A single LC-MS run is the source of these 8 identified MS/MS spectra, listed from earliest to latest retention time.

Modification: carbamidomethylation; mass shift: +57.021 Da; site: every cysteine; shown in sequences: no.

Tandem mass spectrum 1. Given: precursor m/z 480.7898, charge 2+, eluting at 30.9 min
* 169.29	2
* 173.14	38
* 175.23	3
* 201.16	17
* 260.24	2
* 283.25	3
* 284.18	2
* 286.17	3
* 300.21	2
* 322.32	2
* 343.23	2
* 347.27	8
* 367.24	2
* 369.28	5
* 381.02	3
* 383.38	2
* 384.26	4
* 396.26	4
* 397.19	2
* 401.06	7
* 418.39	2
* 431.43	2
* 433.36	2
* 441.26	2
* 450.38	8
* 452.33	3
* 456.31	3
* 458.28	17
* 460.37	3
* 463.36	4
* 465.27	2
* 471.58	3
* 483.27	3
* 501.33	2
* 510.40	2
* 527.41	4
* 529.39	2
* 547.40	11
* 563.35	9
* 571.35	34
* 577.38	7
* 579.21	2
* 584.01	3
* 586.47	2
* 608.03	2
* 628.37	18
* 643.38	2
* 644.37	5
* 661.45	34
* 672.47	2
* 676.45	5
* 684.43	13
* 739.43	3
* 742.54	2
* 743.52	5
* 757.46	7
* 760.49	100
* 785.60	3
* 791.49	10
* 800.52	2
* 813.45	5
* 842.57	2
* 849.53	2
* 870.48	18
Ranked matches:
  SIVNSISLK, probability 99%
Chemical formula: C42H77N11O14
Intensity explained: 52%
Fragment annotation:
* 169.29	2 [unknown]
* 173.14	38 [a2]
* 175.23	3 [unknown]
* 201.16	17 [b2]
* 260.24	2 [y2]
* 283.25	3 [unknown]
* 284.18	2 [unknown]
* 286.17	3 [unknown]
* 300.21	2 [b3]
* 322.32	2 [unknown]
* 343.23	2 [unknown]
* 347.27	8 [y3]
* 367.24	2 [unknown]
* 369.28	5 [unknown]
* 381.02	3 [unknown]
* 383.38	2 [unknown]
* 384.26	4 [unknown]
* 396.26	4 [b4-H2O]
* 397.19	2 [unknown]
* 401.06	7 [unknown]
* 418.39	2 [unknown]
* 431.43	2 [unknown]
* 433.36	2 [unknown]
* 441.26	2 [unknown]
* 450.38	8 [unknown]
* 452.33	3 [unknown]
* 456.31	3 [unknown]
* 458.28	17 [unknown]
* 460.37	3 [y4]
* 463.36	4 [unknown]
* 465.27	2 [unknown]
* 471.58	3 [unknown]
* 483.27	3 [b5-H2O]
* 501.33	2 [b5]
* 510.40	2 [unknown]
* 527.41	4 [unknown]
* 529.39	2 [y5-H2O]
* 547.40	11 [y5]
* 563.35	9 [unknown]
* 571.35	34 [unknown]
* 577.38	7 [unknown]
* 579.21	2 [unknown]
* 584.01	3 [unknown]
* 586.47	2 [unknown]
* 608.03	2 [unknown]
* 628.37	18 [unknown]
* 643.38	2 [y6-H2O]
* 644.37	5 [y6-NH3]
* 661.45	34 [y6]
* 672.47	2 [unknown]
* 676.45	5 [unknown]
* 684.43	13 [b7-NH3]
* 739.43	3 [unknown]
* 742.54	2 [y7-H2O]
* 743.52	5 [y7-NH3]
* 757.46	7 [unknown]
* 760.49	100 [y7]
* 785.60	3 [unknown]
* 791.49	10 [unknown]
* 800.52	2 [unknown]
* 813.45	5 [unknown]
* 842.57	2 [unknown]
* 849.53	2 [unknown]
* 870.48	18 [unknown]

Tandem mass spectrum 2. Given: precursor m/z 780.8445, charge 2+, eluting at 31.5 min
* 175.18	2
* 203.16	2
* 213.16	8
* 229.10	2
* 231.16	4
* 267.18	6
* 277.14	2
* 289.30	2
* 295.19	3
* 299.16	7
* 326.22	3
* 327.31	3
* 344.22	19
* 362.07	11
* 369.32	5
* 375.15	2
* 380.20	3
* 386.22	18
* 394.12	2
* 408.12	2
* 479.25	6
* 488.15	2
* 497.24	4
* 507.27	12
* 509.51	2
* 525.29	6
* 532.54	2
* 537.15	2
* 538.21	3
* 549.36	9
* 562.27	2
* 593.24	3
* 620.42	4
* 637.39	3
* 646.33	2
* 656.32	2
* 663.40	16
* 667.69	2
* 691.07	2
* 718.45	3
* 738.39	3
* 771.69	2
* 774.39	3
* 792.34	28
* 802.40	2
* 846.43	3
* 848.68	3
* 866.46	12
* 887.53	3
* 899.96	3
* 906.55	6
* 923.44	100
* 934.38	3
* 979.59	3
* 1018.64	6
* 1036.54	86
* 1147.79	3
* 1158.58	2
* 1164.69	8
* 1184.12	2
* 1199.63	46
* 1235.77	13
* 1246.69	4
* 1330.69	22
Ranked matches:
  ETMYIMENYPNR, probability 99%
Chemical formula: C67H101N17O22S2
Intensity explained: 75%
Fragment annotation:
* 175.18	2 [y1]
* 203.16	2 [a2]
* 213.16	8 [b2-H2O]
* 229.10	2 [unknown]
* 231.16	4 [b2]
* 267.18	6 [unknown]
* 277.14	2 [unknown]
* 289.30	2 [y2]
* 295.19	3 [unknown]
* 299.16	7 [unknown]
* 326.22	3 [unknown]
* 327.31	3 [unknown]
* 344.22	19 [b3-H2O]
* 362.07	11 [b3]
* 369.32	5 [y3-NH3]
* 375.15	2 [unknown]
* 380.20	3 [unknown]
* 386.22	18 [y3]
* 394.12	2 [unknown]
* 408.12	2 [unknown]
* 479.25	6 [unknown]
* 488.15	2 [unknown]
* 497.24	4 [a4]
* 507.27	12 [b4-H2O]
* 509.51	2 [unknown]
* 525.29	6 [b4]
* 532.54	2 [unknown]
* 537.15	2 [unknown]
* 538.21	3 [unknown]
* 549.36	9 [y4]
* 562.27	2 [unknown]
* 593.24	3 [unknown]
* 620.42	4 [b5-H2O]
* 637.39	3 [unknown]
* 646.33	2 [y5-NH3]
* 656.32	2 [unknown]
* 663.40	16 [y5]
* 667.69	2 [unknown]
* 691.07	2 [unknown]
* 718.45	3 [unknown]
* 738.39	3 [unknown]
* 771.69	2 [unknown]
* 774.39	3 [y6-H2O]
* 792.34	28 [y6]
* 802.40	2 [unknown]
* 846.43	3 [unknown]
* 848.68	3 [unknown]
* 866.46	12 [unknown]
* 887.53	3 [unknown]
* 899.96	3 [unknown]
* 906.55	6 [unknown]
* 923.44	100 [y7]
* 934.38	3 [unknown]
* 979.59	3 [unknown]
* 1018.64	6 [y8-H2O]
* 1036.54	86 [y8]
* 1147.79	3 [unknown]
* 1158.58	2 [b9-NH3]
* 1164.69	8 [unknown]
* 1184.12	2 [unknown]
* 1199.63	46 [y9]
* 1235.77	13 [unknown]
* 1246.69	4 [unknown]
* 1330.69	22 [y10]

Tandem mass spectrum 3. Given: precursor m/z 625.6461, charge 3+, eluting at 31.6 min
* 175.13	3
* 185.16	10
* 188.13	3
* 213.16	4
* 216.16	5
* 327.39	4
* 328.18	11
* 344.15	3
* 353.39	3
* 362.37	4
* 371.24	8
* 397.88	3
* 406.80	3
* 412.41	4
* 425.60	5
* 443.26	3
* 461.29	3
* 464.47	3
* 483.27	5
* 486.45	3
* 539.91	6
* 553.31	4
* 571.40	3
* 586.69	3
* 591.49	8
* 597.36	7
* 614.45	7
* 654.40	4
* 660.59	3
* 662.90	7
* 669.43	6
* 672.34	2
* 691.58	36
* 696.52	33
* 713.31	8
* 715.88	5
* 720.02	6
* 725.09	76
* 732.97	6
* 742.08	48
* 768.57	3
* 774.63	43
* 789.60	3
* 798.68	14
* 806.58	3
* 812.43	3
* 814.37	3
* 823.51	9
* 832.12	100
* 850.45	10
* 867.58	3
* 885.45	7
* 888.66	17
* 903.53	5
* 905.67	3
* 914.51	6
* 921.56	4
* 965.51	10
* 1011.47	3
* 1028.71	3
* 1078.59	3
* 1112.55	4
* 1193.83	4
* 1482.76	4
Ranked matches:
  VLDVGPLGEGDERFSER, probability 99%
Chemical formula: C80H127N23O29
Intensity explained: 51%
Fragment annotation:
* 175.13	3 [y1]
* 185.16	10 [a2]
* 188.13	3 [unknown]
* 213.16	4 [b2]
* 216.16	5 [unknown]
* 327.39	4 [unknown]
* 328.18	11 [b3]
* 344.15	3 [unknown]
* 353.39	3 [unknown]
* 362.37	4 [unknown]
* 371.24	8 [unknown]
* 397.88	3 [unknown]
* 406.80	3 [unknown]
* 412.41	4 [y6++]
* 425.60	5 [unknown]
* 443.26	3 [unknown]
* 461.29	3 [unknown]
* 464.47	3 [unknown]
* 483.27	5 [unknown]
* 486.45	3 [unknown]
* 539.91	6 [unknown]
* 553.31	4 [unknown]
* 571.40	3 [unknown]
* 586.69	3 [unknown]
* 591.49	8 [y10++ or b12++]
* 597.36	7 [unknown]
* 614.45	7 [unknown]
* 654.40	4 [unknown]
* 660.59	3 [unknown]
* 662.90	7 [unknown]
* 669.43	6 [b13++]
* 672.34	2 [unknown]
* 691.58	36 [unknown]
* 696.52	33 [y12++]
* 713.31	8 [unknown]
* 715.88	5 [unknown]
* 720.02	6 [unknown]
* 725.09	76 [y13++]
* 732.97	6 [unknown]
* 742.08	48 [unknown]
* 768.57	3 [unknown]
* 774.63	43 [y14++]
* 789.60	3 [unknown]
* 798.68	14 [unknown]
* 806.58	3 [unknown]
* 812.43	3 [unknown]
* 814.37	3 [unknown]
* 823.51	9 [y6]
* 832.12	100 [y15++]
* 850.45	10 [unknown]
* 867.58	3 [unknown]
* 885.45	7 [unknown]
* 888.66	17 [y16++]
* 903.53	5 [unknown]
* 905.67	3 [unknown]
* 914.51	6 [unknown]
* 921.56	4 [unknown]
* 965.51	10 [unknown]
* 1011.47	3 [unknown]
* 1028.71	3 [unknown]
* 1078.59	3 [unknown]
* 1112.55	4 [unknown]
* 1193.83	4 [unknown]
* 1482.76	4 [unknown]

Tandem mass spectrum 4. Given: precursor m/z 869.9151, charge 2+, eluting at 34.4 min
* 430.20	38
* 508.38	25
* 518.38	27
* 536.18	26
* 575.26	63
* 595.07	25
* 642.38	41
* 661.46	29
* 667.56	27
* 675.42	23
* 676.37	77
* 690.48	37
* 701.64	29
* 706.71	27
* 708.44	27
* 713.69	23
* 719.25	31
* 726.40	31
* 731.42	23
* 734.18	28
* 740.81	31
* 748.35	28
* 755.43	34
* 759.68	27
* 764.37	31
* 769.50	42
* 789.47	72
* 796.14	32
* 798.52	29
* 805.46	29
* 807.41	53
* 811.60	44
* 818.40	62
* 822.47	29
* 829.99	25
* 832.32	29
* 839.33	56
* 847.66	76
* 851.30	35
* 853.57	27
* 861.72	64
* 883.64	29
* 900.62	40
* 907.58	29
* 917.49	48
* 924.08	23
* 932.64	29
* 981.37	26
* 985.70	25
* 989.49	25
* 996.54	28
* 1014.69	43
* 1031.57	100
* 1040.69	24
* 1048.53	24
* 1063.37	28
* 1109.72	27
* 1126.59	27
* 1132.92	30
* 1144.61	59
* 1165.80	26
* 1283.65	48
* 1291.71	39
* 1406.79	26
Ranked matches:
  SGTSDFLNQLTGDQQK, probability 99%
Chemical formula: C72H115N21O29
Intensity explained: 29%
Fragment annotation:
* 430.20	38 [b5-H2O]
* 508.38	25 [unknown]
* 518.38	27 [y4]
* 536.18	26 [unknown]
* 575.26	63 [y5]
* 595.07	25 [unknown]
* 642.38	41 [unknown]
* 661.46	29 [unknown]
* 667.56	27 [unknown]
* 675.42	23 [unknown]
* 676.37	77 [y6]
* 690.48	37 [unknown]
* 701.64	29 [unknown]
* 706.71	27 [unknown]
* 708.44	27 [b7]
* 713.69	23 [unknown]
* 719.25	31 [unknown]
* 726.40	31 [unknown]
* 731.42	23 [unknown]
* 734.18	28 [unknown]
* 740.81	31 [unknown]
* 748.35	28 [unknown]
* 755.43	34 [unknown]
* 759.68	27 [unknown]
* 764.37	31 [unknown]
* 769.50	42 [unknown]
* 789.47	72 [y7]
* 796.14	32 [unknown]
* 798.52	29 [unknown]
* 805.46	29 [b8-NH3]
* 807.41	53 [unknown]
* 811.60	44 [unknown]
* 818.40	62 [unknown]
* 822.47	29 [b8]
* 829.99	25 [unknown]
* 832.32	29 [unknown]
* 839.33	56 [unknown]
* 847.66	76 [unknown]
* 851.30	35 [unknown]
* 853.57	27 [unknown]
* 861.72	64 [unknown]
* 883.64	29 [unknown]
* 900.62	40 [unknown]
* 907.58	29 [unknown]
* 917.49	48 [y8]
* 924.08	23 [unknown]
* 932.64	29 [unknown]
* 981.37	26 [unknown]
* 985.70	25 [unknown]
* 989.49	25 [unknown]
* 996.54	28 [unknown]
* 1014.69	43 [unknown]
* 1031.57	100 [y9]
* 1040.69	24 [unknown]
* 1048.53	24 [unknown]
* 1063.37	28 [unknown]
* 1109.72	27 [unknown]
* 1126.59	27 [y10-H2O]
* 1132.92	30 [unknown]
* 1144.61	59 [y10]
* 1165.80	26 [unknown]
* 1283.65	48 [unknown]
* 1291.71	39 [y11]
* 1406.79	26 [y12]

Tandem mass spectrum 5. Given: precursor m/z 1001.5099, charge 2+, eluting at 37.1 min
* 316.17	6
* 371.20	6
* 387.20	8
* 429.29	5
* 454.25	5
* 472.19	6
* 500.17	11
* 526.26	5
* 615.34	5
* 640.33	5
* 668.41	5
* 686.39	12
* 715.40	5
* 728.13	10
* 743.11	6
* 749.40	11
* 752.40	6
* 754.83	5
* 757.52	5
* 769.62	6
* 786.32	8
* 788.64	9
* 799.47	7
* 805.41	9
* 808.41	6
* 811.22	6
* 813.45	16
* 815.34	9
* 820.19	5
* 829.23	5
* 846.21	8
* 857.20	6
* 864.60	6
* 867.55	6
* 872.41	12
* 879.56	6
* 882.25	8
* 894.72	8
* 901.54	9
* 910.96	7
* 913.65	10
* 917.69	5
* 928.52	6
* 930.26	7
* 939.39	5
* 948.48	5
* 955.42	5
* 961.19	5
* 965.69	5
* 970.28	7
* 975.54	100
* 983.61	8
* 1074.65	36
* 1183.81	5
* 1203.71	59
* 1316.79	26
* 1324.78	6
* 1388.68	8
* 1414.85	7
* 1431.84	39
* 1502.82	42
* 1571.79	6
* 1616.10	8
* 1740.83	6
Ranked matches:
  AAEDLADIEVPEYAQVIR, probability 99%
Chemical formula: C88H140N22O31
Intensity explained: 54%
Fragment annotation:
* 316.17	6 [unknown]
* 371.20	6 [unknown]
* 387.20	8 [b4]
* 429.29	5 [unknown]
* 454.25	5 [unknown]
* 472.19	6 [a5]
* 500.17	11 [b5]
* 526.26	5 [unknown]
* 615.34	5 [unknown]
* 640.33	5 [unknown]
* 668.41	5 [b7-H2O]
* 686.39	12 [b7]
* 715.40	5 [unknown]
* 728.13	10 [unknown]
* 743.11	6 [unknown]
* 749.40	11 [y6]
* 752.40	6 [unknown]
* 754.83	5 [unknown]
* 757.52	5 [unknown]
* 769.62	6 [unknown]
* 786.32	8 [unknown]
* 788.64	9 [unknown]
* 799.47	7 [b8]
* 805.41	9 [unknown]
* 808.41	6 [unknown]
* 811.22	6 [unknown]
* 813.45	16 [unknown]
* 815.34	9 [unknown]
* 820.19	5 [unknown]
* 829.23	5 [unknown]
* 846.21	8 [unknown]
* 857.20	6 [unknown]
* 864.60	6 [unknown]
* 867.55	6 [unknown]
* 872.41	12 [unknown]
* 879.56	6 [unknown]
* 882.25	8 [unknown]
* 894.72	8 [unknown]
* 901.54	9 [unknown]
* 910.96	7 [unknown]
* 913.65	10 [unknown]
* 917.69	5 [unknown]
* 928.52	6 [b9]
* 930.26	7 [unknown]
* 939.39	5 [unknown]
* 948.48	5 [unknown]
* 955.42	5 [unknown]
* 961.19	5 [unknown]
* 965.69	5 [unknown]
* 970.28	7 [unknown]
* 975.54	100 [y8]
* 983.61	8 [unknown]
* 1074.65	36 [y9]
* 1183.81	5 [unknown]
* 1203.71	59 [y10]
* 1316.79	26 [y11]
* 1324.78	6 [unknown]
* 1388.68	8 [a13]
* 1414.85	7 [y12-NH3]
* 1431.84	39 [y12]
* 1502.82	42 [y13]
* 1571.79	6 [unknown]
* 1616.10	8 [unknown]
* 1740.83	6 [unknown]

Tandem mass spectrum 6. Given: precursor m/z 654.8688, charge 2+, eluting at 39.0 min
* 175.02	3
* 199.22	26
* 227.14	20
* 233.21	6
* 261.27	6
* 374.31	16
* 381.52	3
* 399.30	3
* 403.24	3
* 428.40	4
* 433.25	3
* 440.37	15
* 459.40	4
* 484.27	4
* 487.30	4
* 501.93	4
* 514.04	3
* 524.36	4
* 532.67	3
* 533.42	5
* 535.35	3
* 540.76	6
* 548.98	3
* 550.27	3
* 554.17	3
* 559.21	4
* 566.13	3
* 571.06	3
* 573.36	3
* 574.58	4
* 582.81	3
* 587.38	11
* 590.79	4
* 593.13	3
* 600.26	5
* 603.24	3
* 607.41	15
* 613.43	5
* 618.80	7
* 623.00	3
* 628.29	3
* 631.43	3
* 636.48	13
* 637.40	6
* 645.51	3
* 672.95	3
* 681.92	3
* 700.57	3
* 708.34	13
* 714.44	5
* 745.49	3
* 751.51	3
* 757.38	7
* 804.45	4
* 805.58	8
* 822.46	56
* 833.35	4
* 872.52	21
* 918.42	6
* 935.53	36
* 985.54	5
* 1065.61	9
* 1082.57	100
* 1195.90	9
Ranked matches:
  IIFINTGFLDR, probability 99%
Chemical formula: C62H97N15O16
Intensity explained: 57%
Fragment annotation:
* 175.02	3 [y1]
* 199.22	26 [a2]
* 227.14	20 [b2]
* 233.21	6 [unknown]
* 261.27	6 [unknown]
* 374.31	16 [b3]
* 381.52	3 [unknown]
* 399.30	3 [unknown]
* 403.24	3 [y3]
* 428.40	4 [unknown]
* 433.25	3 [unknown]
* 440.37	15 [unknown]
* 459.40	4 [a4]
* 484.27	4 [unknown]
* 487.30	4 [b4]
* 501.93	4 [unknown]
* 514.04	3 [unknown]
* 524.36	4 [unknown]
* 532.67	3 [unknown]
* 533.42	5 [unknown]
* 535.35	3 [unknown]
* 540.76	6 [unknown]
* 548.98	3 [unknown]
* 550.27	3 [y4]
* 554.17	3 [unknown]
* 559.21	4 [unknown]
* 566.13	3 [unknown]
* 571.06	3 [unknown]
* 573.36	3 [unknown]
* 574.58	4 [unknown]
* 582.81	3 [unknown]
* 587.38	11 [unknown]
* 590.79	4 [unknown]
* 593.13	3 [unknown]
* 600.26	5 [unknown]
* 603.24	3 [unknown]
* 607.41	15 [y5]
* 613.43	5 [unknown]
* 618.80	7 [unknown]
* 623.00	3 [unknown]
* 628.29	3 [unknown]
* 631.43	3 [unknown]
* 636.48	13 [unknown]
* 637.40	6 [unknown]
* 645.51	3 [unknown]
* 672.95	3 [unknown]
* 681.92	3 [unknown]
* 700.57	3 [unknown]
* 708.34	13 [y6]
* 714.44	5 [unknown]
* 745.49	3 [unknown]
* 751.51	3 [unknown]
* 757.38	7 [unknown]
* 804.45	4 [y7-H2O]
* 805.58	8 [unknown]
* 822.46	56 [y7]
* 833.35	4 [unknown]
* 872.52	21 [unknown]
* 918.42	6 [y8-NH3]
* 935.53	36 [y8]
* 985.54	5 [unknown]
* 1065.61	9 [y9-NH3]
* 1082.57	100 [y9]
* 1195.90	9 [unknown]

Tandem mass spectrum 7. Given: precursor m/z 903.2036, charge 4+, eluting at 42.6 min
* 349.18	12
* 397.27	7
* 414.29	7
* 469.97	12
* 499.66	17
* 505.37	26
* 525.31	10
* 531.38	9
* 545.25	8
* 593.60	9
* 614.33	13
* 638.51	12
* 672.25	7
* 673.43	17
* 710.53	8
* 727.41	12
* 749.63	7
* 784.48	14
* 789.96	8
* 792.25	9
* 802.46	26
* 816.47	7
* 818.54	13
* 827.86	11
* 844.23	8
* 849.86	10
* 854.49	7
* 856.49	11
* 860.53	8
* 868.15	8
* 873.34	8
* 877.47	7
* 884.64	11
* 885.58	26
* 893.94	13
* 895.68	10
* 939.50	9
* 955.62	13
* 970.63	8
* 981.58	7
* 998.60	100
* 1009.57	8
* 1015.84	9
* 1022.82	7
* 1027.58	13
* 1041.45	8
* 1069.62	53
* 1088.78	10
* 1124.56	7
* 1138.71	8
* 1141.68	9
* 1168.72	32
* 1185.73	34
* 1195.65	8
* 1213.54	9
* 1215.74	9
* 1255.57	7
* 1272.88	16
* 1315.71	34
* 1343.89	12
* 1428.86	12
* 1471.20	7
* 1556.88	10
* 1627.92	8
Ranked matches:
  SVPTDNADLGATALDSEPEVAQLFVAPVEGAGLAER, probability 90%
Chemical formula: C156H249N41O57
Intensity explained: 44%
Fragment annotation:
* 349.18	12 [unknown]
* 397.27	7 [unknown]
* 414.29	7 [unknown]
* 469.97	12 [unknown]
* 499.66	17 [unknown]
* 505.37	26 [unknown]
* 525.31	10 [unknown]
* 531.38	9 [unknown]
* 545.25	8 [y5]
* 593.60	9 [unknown]
* 614.33	13 [b6]
* 638.51	12 [unknown]
* 672.25	7 [unknown]
* 673.43	17 [y7]
* 710.53	8 [unknown]
* 727.41	12 [unknown]
* 749.63	7 [unknown]
* 784.48	14 [y8-H2O]
* 789.96	8 [unknown]
* 792.25	9 [unknown]
* 802.46	26 [y8]
* 816.47	7 [unknown]
* 818.54	13 [unknown]
* 827.86	11 [unknown]
* 844.23	8 [unknown]
* 849.86	10 [unknown]
* 854.49	7 [unknown]
* 856.49	11 [unknown]
* 860.53	8 [unknown]
* 868.15	8 [unknown]
* 873.34	8 [unknown]
* 877.47	7 [unknown]
* 884.64	11 [unknown]
* 885.58	26 [unknown]
* 893.94	13 [unknown]
* 895.68	10 [unknown]
* 939.50	9 [unknown]
* 955.62	13 [unknown]
* 970.63	8 [b10]
* 981.58	7 [y10-NH3]
* 998.60	100 [y10]
* 1009.57	8 [unknown]
* 1015.84	9 [unknown]
* 1022.82	7 [unknown]
* 1027.58	13 [b21++]
* 1041.45	8 [b11]
* 1069.62	53 [y11]
* 1088.78	10 [unknown]
* 1124.56	7 [b12-H2O]
* 1138.71	8 [unknown]
* 1141.68	9 [unknown]
* 1168.72	32 [y12]
* 1185.73	34 [unknown]
* 1195.65	8 [b13-H2O]
* 1213.54	9 [b13]
* 1215.74	9 [unknown]
* 1255.57	7 [unknown]
* 1272.88	16 [unknown]
* 1315.71	34 [y13]
* 1343.89	12 [unknown]
* 1428.86	12 [y14]
* 1471.20	7 [unknown]
* 1556.88	10 [y15]
* 1627.92	8 [y16]

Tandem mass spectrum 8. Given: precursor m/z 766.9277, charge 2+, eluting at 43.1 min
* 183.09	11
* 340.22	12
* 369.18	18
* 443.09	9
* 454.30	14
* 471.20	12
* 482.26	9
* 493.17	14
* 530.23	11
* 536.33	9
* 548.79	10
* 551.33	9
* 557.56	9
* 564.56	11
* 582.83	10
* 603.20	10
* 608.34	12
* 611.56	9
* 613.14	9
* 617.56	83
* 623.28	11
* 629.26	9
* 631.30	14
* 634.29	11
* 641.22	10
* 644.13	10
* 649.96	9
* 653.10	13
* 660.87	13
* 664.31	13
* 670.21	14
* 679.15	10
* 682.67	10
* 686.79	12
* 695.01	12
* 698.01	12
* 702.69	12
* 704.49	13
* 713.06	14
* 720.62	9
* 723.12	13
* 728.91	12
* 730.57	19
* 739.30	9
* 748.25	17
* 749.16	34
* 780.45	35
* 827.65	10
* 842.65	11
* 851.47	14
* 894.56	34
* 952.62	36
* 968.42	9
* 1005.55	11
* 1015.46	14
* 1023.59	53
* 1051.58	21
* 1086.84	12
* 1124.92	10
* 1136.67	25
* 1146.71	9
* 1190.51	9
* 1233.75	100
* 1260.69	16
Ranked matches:
  VSLPLENPFTIFR, probability 99%
Chemical formula: C73H113N17O19
Intensity explained: 33%
Fragment annotation:
* 183.09	11 [unknown]
* 340.22	12 [unknown]
* 369.18	18 [unknown]
* 443.09	9 [unknown]
* 454.30	14 [unknown]
* 471.20	12 [unknown]
* 482.26	9 [unknown]
* 493.17	14 [unknown]
* 530.23	11 [unknown]
* 536.33	9 [y4]
* 548.79	10 [unknown]
* 551.33	9 [unknown]
* 557.56	9 [unknown]
* 564.56	11 [unknown]
* 582.83	10 [unknown]
* 603.20	10 [unknown]
* 608.34	12 [unknown]
* 611.56	9 [unknown]
* 613.14	9 [unknown]
* 617.56	83 [y10++]
* 623.28	11 [unknown]
* 629.26	9 [unknown]
* 631.30	14 [unknown]
* 634.29	11 [unknown]
* 641.22	10 [unknown]
* 644.13	10 [unknown]
* 649.96	9 [unknown]
* 653.10	13 [unknown]
* 660.87	13 [unknown]
* 664.31	13 [unknown]
* 670.21	14 [unknown]
* 679.15	10 [unknown]
* 682.67	10 [unknown]
* 686.79	12 [unknown]
* 695.01	12 [unknown]
* 698.01	12 [unknown]
* 702.69	12 [unknown]
* 704.49	13 [unknown]
* 713.06	14 [unknown]
* 720.62	9 [unknown]
* 723.12	13 [unknown]
* 728.91	12 [unknown]
* 730.57	19 [unknown]
* 739.30	9 [unknown]
* 748.25	17 [unknown]
* 749.16	34 [unknown]
* 780.45	35 [y6]
* 827.65	10 [unknown]
* 842.65	11 [unknown]
* 851.47	14 [unknown]
* 894.56	34 [y7]
* 952.62	36 [unknown]
* 968.42	9 [unknown]
* 1005.55	11 [y8-H2O]
* 1015.46	14 [unknown]
* 1023.59	53 [y8]
* 1051.58	21 [unknown]
* 1086.84	12 [unknown]
* 1124.92	10 [unknown]
* 1136.67	25 [y9]
* 1146.71	9 [unknown]
* 1190.51	9 [unknown]
* 1233.75	100 [y10]
* 1260.69	16 [unknown]

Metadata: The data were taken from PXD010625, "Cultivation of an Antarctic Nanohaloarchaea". Cell pellet bead-beaten in RIPA buffer; proteins separated on 3-8% Tris-acetate gel, silver-stained, sliced by size range, reduced, alkylated, trypsin-digested in gel; nanoLC-MS/MS on Orbitrap Fusion Lumos. Conditions of this sample: run type: fraction series; organism: Candidatus Nanohaloarchaeum antarcticus with Halorubrum lacusprofundi (enrichment co-culture); material: cells (whole cell protein extract); extract: SDS-PAGE gel slice, in-gel trypsin digest; fraction: gel slice 95-175 kDa. The enzyme used for digestion was trypsin. The peptides were measured on Orbitrap Fusion Lumos. Fragment masses are of low resolution, good to about 0.5 m/z.